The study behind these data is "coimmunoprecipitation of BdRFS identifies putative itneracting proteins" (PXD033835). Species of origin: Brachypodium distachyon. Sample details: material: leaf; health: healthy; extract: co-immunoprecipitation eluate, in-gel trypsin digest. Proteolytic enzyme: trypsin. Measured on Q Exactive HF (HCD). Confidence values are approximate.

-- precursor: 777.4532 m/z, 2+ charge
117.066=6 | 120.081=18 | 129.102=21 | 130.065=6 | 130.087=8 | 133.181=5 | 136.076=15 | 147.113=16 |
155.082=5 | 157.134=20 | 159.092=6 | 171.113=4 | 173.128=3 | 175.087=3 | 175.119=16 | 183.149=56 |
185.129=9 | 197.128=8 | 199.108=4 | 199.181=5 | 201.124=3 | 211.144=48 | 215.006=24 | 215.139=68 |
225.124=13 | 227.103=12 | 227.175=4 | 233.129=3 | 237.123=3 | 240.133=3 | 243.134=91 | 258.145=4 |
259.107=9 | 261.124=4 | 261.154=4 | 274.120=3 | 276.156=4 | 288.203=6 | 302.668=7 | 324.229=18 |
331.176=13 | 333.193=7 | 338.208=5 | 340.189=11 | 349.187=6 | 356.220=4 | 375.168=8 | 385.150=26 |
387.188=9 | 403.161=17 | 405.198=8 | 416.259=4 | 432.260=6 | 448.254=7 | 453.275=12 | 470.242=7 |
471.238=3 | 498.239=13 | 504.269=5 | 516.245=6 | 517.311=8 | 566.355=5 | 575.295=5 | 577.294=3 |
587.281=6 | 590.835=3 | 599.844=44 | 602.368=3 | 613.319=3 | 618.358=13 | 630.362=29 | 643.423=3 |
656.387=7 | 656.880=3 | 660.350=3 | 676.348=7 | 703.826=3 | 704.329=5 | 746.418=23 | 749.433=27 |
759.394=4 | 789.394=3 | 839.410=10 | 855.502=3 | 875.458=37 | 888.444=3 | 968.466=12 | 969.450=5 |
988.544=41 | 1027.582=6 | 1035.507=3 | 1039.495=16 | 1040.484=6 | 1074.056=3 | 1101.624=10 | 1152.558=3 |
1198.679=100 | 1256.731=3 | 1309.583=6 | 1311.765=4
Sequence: EIIPLLEQTTQLR
Confidence: 0.70
Alternative assignments: EILPLLEQTTQLR - 0.25
Peaks accounted for for the leading candidate: 175.119 = y1+ | 288.203 = y2+ | 416.259 = y3+ | 517.311 = y4+ | 618.358 = y5+ | 746.418 = y6+ | 875.458 = y7+ | 988.544 = y8+ | 1101.624 = y9+ | 1198.679 = y10+ | 599.844 = y10++ | 1311.765 = y11+ | 656.387 = y11++ | 243.134 = b2+ | 356.220 = b3+ | 453.275 = b4+ | 566.355 = b5+ | 590.835 = y10-H2O++ | 225.124 = b2-H2O+ | 338.208 = b3-H2O+ | 215.139 = a2+ | 183.149 = internal IP-CO | 199.181 = internal II-CO | 211.144 = internal IP | 227.175 = internal II | 324.229 = internal IIP